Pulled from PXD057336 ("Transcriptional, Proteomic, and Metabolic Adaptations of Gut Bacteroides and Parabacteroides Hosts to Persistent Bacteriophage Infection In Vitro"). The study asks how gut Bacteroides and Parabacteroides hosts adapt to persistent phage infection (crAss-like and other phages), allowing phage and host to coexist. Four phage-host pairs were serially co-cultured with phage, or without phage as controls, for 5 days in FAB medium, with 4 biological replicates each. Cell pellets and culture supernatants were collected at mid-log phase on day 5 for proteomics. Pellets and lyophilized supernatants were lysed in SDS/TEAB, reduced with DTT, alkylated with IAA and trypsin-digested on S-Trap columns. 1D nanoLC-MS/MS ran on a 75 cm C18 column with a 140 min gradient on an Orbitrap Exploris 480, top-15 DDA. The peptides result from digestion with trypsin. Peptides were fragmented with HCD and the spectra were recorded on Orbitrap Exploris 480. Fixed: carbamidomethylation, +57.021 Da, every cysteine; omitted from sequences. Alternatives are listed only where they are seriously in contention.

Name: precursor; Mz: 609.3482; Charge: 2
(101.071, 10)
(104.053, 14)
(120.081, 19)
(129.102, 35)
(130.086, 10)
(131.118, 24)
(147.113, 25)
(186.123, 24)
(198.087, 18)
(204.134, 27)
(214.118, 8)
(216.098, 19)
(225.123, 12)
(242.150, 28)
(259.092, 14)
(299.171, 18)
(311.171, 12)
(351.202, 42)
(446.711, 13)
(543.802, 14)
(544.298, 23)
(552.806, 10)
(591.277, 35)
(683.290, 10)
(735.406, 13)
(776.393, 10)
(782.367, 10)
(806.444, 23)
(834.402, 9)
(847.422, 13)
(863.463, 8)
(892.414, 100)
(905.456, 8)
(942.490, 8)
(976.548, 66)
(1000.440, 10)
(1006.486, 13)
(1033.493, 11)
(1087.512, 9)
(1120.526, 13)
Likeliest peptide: IQGLASMKLEK [99%]
PTMs: none
Mass error: -2.5 ppm
Intensity explained: 38%
Bond coverage: 6 of 10
Precursor neutral mass: 1216.682 Da
Ion assignments: 101.071: immonium Q | 104.053: immonium M | 129.102: y1-H2O | 130.086: y1-NH3 | 147.113: y1 | 225.123: b2-NH3 | 242.150: b2 | 299.171: b3 | 543.802: y10-H2O++ | 544.298: y10-NH3++ | 552.806: y10++ | 735.406: y6 | 806.444: y7 | 976.548: y9